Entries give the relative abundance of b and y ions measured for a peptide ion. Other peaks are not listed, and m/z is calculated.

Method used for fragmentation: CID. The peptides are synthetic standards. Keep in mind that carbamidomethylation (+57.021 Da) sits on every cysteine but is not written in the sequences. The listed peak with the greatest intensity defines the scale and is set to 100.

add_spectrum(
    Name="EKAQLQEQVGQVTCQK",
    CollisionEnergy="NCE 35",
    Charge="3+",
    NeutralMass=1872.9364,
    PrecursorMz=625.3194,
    peaks=[(218.105,1,"y3 2+"),(258.145,6,"b2"),(275.171,3,"y2"),(329.182,2,"b3"),(349.695,1,"b6 2+"),(382.192,3,"y6 2+"),(410.703,16,"y7 2+"),(414.217,5,"b7 2+"),(435.202,31,"y3"),(457.241,5,"b4"),(460.237,18,"y8 2+"),(478.246,14,"b8 2+"),(524.266,10,"y9 2+"),(527.780,38,"b9 2+"),(536.250,90,"y4"),(556.291,11,"b10 2+"),(570.325,12,"b5"),(588.788,24,"y10 2+"),(620.320,1,"b11 2+"),(635.318,47,"y5"),(652.817,23,"y11 2+"),(669.854,63,"b12 2+"),(698.383,14,"b6"),(709.359,20,"y12 2+"),(720.378,25,"b13 2+"),(763.377,25,"y6"),(773.388,5,"y13 2+"),(800.393,8,"b14 2+"),(808.907,21,"y14 2+"),(820.398,100,"y7"),(827.426,6,"b7"),(864.423,18,"b15 2+"),(919.467,20,"y8"),(955.484,12,"b8"),(1047.525,2,"y9"),(1054.553,12,"b9"),(1111.574,5,"b10"),(1176.568,1,"y10"),(1239.633,1,"b11"),(1338.701,1,"b12")]
)

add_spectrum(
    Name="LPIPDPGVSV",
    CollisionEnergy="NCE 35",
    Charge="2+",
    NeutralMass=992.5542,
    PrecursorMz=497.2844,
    peaks=[(205.118,42,"y2"),(211.144,2,"b2"),(304.187,1,"y3"),(324.228,10,"b3"),(361.208,1,"y4"),(421.281,1,"b4"),(458.261,44,"y5"),(536.308,58,"b5"),(573.288,1,"y6"),(633.361,1,"b6"),(670.341,13,"y7"),(690.382,1,"b7"),(783.425,1,"y8"),(789.451,100,"b8"),(876.483,27,"b9"),(880.477,1,"y9")]
)

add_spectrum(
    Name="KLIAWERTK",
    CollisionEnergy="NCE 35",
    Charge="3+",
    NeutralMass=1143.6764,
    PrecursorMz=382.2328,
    peaks=[(147.113,1,"y1"),(202.634,4,"y3 2+"),(242.186,1,"b2"),(248.160,1,"y2"),(267.156,1,"y4 2+"),(306.697,1,"b5 2+"),(355.270,1,"b3"),(360.195,6,"y5 2+"),(371.218,10,"b6 2+"),(395.714,12,"y6 2+"),(404.262,4,"y3"),(426.307,2,"b4"),(452.256,53,"y7 2+"),(508.798,100,"y8 2+"),(533.304,6,"y4"),(612.387,1,"b5"),(719.383,4,"y5"),(741.429,1,"b6"),(790.421,6,"y6"),(897.531,1,"b7"),(903.505,1,"y7")]
)

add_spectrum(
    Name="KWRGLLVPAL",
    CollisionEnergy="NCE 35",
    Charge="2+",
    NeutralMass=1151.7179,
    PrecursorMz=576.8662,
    peaks=[(203.139,1,"y2"),(300.192,40,"y3"),(315.182,1,"b2"),(321.198,1,"b5 2+"),(377.740,1,"b6 2+"),(399.260,4,"y4"),(427.274,7,"b7 2+"),(471.283,1,"b3"),(475.800,10,"b8 2+"),(511.319,31,"b9 2+"),(512.819,1,"y9 2+"),(528.304,1,"b4"),(625.428,1,"y6"),(641.388,2,"b5"),(682.450,1,"y7"),(754.472,6,"b6"),(838.551,1,"y8"),(853.541,100,"b7"),(950.593,1,"b8"),(1021.631,1,"b9"),(1024.630,4,"y9")]
)